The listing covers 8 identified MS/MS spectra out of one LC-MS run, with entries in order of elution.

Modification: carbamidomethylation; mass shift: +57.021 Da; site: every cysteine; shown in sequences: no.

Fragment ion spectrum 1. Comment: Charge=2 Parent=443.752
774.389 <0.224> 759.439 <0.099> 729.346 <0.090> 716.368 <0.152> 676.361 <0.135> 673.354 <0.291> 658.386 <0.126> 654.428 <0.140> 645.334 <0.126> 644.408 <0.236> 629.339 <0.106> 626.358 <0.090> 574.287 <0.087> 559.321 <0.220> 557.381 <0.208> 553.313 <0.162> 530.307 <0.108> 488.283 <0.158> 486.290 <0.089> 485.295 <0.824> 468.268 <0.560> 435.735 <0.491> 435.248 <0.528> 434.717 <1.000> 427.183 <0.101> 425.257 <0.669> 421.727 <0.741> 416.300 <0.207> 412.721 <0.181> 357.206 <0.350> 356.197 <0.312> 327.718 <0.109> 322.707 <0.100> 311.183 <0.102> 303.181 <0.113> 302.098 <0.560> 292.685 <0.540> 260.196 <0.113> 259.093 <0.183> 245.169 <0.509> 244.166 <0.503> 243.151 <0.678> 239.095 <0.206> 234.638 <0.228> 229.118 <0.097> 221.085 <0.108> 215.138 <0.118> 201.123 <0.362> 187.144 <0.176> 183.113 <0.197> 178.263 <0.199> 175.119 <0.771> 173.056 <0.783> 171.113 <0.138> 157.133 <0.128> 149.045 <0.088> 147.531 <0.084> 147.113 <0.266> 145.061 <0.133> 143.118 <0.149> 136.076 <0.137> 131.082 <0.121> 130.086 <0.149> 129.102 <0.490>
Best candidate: EVVAAVNGK
Posterior probability: 0.90
Mods: none | Formula: C38H67N11O13 | Theoretical neutral mass: 885.4920 Da | From protein: 2-Hydroxyacid oxidase 2 (Hao2, Q9NYQ2) | Protein positions: 265-273 | Measured neutral mass: 885.489 Da
Peak identities: 129.102: y1-H2O, 201.123: a2, 147.113: y1, 559.321: y6, 488.283: y5, 130.086: y1-NH3, 658.386: y7, 229.118: b2

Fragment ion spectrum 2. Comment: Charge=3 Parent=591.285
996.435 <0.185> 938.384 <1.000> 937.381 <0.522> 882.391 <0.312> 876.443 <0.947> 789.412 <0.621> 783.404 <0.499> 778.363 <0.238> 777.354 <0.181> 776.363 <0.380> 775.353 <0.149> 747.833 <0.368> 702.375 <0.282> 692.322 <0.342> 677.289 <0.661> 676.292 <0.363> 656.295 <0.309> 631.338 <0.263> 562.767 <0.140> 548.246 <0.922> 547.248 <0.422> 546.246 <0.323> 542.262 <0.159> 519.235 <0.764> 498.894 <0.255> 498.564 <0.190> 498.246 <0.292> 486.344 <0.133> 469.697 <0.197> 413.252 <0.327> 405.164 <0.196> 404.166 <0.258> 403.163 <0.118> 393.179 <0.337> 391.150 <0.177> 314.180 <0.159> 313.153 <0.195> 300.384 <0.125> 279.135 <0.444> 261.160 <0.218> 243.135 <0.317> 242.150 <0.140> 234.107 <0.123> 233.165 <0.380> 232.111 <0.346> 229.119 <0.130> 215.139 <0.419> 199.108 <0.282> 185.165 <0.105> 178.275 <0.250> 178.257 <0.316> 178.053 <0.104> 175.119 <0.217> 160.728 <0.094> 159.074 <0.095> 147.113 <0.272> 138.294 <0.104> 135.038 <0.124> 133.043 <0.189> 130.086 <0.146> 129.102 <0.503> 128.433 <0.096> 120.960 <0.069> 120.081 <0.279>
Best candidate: FLQCVKNPEHPSCR
Posterior probability: 0.99
Mods: only the fixed ones | Formula: C75H118N24O22S2 | Theoretical neutral mass: 1770.8294 Da | From protein: ADP-ribosyl cyclase/cyclic ADP-ribose hydrolase 1 (Cd38, P56528) | Protein positions: 288-301 | Measured neutral mass: 1770.833 Da
Peak identities: 548.246: int PEHPS, 519.235: y4, 233.165: a2, 747.833: y12-NH3++, 692.322: y11++, 882.391: y7, 656.295: y5, 120.081: imm(F), 261.160: b2, 175.119: y1, 133.043: imm(C(cam)), 996.435: y8, 542.262: y13+++, 562.767: y9++

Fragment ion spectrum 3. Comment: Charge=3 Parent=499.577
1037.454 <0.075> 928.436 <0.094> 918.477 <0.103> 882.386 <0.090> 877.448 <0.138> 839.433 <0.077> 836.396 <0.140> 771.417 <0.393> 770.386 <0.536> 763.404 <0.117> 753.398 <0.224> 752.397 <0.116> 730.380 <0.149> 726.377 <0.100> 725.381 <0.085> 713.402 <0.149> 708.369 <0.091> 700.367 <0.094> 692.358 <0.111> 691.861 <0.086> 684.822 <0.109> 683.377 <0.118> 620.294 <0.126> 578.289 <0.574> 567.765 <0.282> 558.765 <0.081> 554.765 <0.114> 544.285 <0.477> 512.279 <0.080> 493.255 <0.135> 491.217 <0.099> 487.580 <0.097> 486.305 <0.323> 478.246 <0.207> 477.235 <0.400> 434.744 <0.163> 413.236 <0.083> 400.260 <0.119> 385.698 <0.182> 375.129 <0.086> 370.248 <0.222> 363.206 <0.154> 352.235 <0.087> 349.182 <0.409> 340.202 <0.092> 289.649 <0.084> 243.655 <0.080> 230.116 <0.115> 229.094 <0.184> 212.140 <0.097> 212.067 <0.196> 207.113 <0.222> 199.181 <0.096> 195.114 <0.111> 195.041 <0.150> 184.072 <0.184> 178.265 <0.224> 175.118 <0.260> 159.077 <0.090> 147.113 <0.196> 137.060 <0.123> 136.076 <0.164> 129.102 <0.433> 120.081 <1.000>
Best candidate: KSFPCFDEPNKK
Posterior probability: 0.99
Mods: only the fixed ones | Formula: C67H101N17O20S | Theoretical neutral mass: 1495.7129 Da | From protein: Glutamyl aminopeptidase (Enpep, P16406) | Protein positions: 221-232 | Measured neutral mass: 1495.709 Da
Peak identities: 120.081: imm(F), 129.102: y1-H2O, 486.305: y4, 567.765: y9++, 147.113: y1, 363.206: b3, 730.380: y6, 877.448: y7, 620.294: b5, 684.822: y11++, 340.202: int PNK, 882.386: b7, 558.765: y9-H2O++, 243.655: y4++
Probably co-isolated: KLQPTDSFTQSSR (3+, m/z 498.92): 175.118: y1, 349.182: y3, 370.248: b3, 578.289: y5, 683.377: b6

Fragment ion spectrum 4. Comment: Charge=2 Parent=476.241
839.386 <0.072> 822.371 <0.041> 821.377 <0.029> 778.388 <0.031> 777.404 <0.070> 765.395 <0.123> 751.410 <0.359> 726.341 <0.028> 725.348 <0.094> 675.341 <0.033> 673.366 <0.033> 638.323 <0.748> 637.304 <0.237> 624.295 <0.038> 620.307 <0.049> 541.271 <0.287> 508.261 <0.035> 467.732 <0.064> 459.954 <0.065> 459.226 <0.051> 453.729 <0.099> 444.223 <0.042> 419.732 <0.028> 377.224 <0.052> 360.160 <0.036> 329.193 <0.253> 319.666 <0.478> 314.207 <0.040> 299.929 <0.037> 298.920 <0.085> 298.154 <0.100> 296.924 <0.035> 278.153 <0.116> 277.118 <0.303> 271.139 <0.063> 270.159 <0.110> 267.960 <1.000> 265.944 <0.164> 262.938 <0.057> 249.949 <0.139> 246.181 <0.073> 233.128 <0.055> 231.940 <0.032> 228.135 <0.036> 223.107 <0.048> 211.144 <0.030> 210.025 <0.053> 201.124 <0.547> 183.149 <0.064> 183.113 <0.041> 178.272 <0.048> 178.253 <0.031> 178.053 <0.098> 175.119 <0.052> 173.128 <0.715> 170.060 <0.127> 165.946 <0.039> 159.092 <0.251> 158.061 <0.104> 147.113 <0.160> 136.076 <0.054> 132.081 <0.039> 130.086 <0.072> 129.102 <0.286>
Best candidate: WKEMVMK
Posterior probability: 0.90
Mods: none | Formula: C43H70N10O10S2 | Theoretical neutral mass: 950.4718 Da | From protein: Inorganic pyrophosphatase 2, mitochondrial (Ppa2, Q91VM9) | Protein positions: 270-276 | Measured neutral mass: 950.467 Da
Peak identities: 129.102: y1-H2O, 159.092: imm(W), 637.304: y5, 147.113: y1, 765.395: y6, 278.153: y2, 298.154: b2-NH3, 130.086: y1-NH3, 467.732: parent-NH3++, 377.224: y3, 444.223: b3, 508.261: y4

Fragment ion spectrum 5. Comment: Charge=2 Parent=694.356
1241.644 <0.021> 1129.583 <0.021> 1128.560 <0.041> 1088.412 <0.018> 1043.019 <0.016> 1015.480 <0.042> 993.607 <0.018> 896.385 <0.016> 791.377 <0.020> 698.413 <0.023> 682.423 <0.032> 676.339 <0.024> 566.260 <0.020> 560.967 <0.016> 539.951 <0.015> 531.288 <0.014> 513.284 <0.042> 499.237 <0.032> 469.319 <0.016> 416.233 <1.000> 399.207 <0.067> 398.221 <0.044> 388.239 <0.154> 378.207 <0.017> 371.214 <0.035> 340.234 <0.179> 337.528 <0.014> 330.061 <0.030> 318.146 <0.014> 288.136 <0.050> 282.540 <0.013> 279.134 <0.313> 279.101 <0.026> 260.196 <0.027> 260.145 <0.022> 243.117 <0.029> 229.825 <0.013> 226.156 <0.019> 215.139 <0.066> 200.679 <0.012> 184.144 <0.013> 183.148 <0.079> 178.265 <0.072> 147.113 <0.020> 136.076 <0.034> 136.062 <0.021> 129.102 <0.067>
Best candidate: KMLSCEHELLK
Posterior probability: 0.90
Mods: only the fixed ones | Formula: C59H102N16O18S2 | Theoretical neutral mass: 1386.6999 Da | From protein: Cysteine-rich secretory protein 1 (Crisp1, Q03401) | Protein positions: 220-230 | Measured neutral mass: 1386.697 Da
Peak identities: 129.102: y1-H2O, 1015.480: y8, 1128.560: y9, 499.237: y8-H2O++, 243.117: b2-NH3, 260.196: y2, 260.145: b2, 147.113: y1

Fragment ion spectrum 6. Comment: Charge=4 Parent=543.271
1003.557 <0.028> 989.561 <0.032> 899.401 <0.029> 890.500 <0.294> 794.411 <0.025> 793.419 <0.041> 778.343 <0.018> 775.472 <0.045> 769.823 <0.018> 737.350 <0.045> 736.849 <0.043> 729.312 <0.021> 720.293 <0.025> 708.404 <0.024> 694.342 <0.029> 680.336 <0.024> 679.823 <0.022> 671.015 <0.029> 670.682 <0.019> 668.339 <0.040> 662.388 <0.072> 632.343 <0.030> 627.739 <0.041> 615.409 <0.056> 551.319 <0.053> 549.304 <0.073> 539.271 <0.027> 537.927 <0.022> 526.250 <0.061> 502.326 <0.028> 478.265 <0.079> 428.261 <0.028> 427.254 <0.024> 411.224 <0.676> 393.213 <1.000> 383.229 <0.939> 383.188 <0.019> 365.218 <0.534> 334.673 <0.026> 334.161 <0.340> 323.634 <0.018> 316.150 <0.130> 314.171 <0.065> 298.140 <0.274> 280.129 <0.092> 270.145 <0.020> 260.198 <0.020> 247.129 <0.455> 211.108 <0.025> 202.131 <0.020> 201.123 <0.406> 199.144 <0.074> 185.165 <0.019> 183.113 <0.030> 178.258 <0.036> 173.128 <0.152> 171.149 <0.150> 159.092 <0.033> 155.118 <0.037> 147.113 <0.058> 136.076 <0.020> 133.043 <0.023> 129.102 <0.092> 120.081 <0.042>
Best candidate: CDVRDPDM[Oxidation]VHNTVLELIK
Posterior probability: 0.90
Mods: oxidation on M8 | Formula: C91H152N26O31S2 | Theoretical neutral mass: 2169.0558 Da | From protein: 2,4-dienoyl-CoA reductase [(3E)-enoyl-CoA-producing], mitochondrial (Decr1, Q9CQ62) | Protein positions: 116-133 | Measured neutral mass: 2169.055 Da
Peak identities: 129.102: y1-H2O, 147.113: y1, 615.409: y5, 632.343: y16+++, 899.401: b15++, 671.015: y17+++ 13C, 502.326: y4, 720.293: b12-NH3++, 133.043: a1, 260.198: y2, 670.682: y17+++, 323.634: b5++, 778.343: b13++, 769.823: b13-NH3++

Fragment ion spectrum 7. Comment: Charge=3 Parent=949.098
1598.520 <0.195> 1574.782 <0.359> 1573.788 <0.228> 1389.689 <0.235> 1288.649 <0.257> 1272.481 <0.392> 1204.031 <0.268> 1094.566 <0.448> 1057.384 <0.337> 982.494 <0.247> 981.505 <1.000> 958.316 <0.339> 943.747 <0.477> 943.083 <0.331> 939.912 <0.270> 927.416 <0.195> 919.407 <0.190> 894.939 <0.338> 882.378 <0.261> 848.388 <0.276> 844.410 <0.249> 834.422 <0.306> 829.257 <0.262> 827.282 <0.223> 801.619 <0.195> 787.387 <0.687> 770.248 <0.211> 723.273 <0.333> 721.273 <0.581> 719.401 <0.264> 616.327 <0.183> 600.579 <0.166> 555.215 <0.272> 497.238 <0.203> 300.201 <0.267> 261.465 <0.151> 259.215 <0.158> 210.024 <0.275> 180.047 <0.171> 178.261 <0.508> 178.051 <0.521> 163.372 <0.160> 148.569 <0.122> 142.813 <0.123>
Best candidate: SNTHDDCQVTNPSTGHLFDLSSLSGR
Posterior probability: 0.90
Mods: only the fixed ones | Formula: C116H181N37O45S | Theoretical neutral mass: 2844.2733 Da | From protein: Cation-independent mannose-6-phosphate receptor (Igf2r, Q07113) | Protein positions: 1503-1528 | Measured neutral mass: 2844.272 Da
Peak identities: 981.505: y9, 787.387: y15++, 1094.566: y10, 1272.481: b11, 1574.782: y15 13C, 958.316: b8, 894.939: y17++, 1057.384: b9, 943.083: parent-H2O+++, 834.422: y8, 555.215: b5, 719.401: y7, 1288.649: y12, 844.410: y16++, 1389.689: y13, 1573.788: y15, 616.327: y11++

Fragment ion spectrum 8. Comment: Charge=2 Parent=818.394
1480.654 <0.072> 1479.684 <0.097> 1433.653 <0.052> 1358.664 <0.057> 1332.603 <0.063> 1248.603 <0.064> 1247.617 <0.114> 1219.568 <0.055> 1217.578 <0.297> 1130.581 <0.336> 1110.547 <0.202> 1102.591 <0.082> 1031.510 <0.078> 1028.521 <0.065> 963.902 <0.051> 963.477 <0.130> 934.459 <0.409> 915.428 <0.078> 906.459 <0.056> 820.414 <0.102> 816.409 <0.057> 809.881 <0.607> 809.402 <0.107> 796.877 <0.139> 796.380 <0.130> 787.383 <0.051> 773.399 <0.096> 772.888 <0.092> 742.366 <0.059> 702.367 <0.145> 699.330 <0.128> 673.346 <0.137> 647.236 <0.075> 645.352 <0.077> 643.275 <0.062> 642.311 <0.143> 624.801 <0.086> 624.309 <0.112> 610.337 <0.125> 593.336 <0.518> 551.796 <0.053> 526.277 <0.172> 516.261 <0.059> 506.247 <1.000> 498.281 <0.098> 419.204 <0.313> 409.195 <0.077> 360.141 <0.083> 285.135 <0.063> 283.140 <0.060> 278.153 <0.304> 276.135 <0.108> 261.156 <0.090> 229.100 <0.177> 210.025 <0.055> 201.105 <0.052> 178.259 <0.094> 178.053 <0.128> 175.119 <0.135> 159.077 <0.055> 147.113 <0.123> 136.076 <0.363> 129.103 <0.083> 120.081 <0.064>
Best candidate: RFDTTFFLCCLR
Posterior probability: 0.99
Mods: only the fixed ones | Formula: C73H110N20O19S2 | Theoretical neutral mass: 1634.7698 Da | From protein: Acyl-coenzyme A diphosphatase NUDT19 (Nudt19, P11930) | Protein positions: 190-201 | Measured neutral mass: 1634.773 Da
Peak identities: 506.247: b8-NH3++, 809.881: parent-NH3++, 419.204: b3, 1217.578: y9, 175.119: y1, 1479.684: y11, 915.428: b7, 1028.521: b8, 120.081: imm(F), 1332.603: y10

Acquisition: The sample material stems from Mus musculus. The study profiles the protein composition of 80S monosomes purified from nine adult mouse tissues to look for tissue-specific ribosome heterogeneity. It also profiles testes at 1, 2, 3 and 4 weeks after birth to follow ribosome composition during testis development. Recorded for this sample: material: kidney; time: adult; extract: 80S ribosome (monosome) proteins. The sample was digested using trypsin. MS/MS on Orbitrap Fusion Lumos, fragmentation by HCD.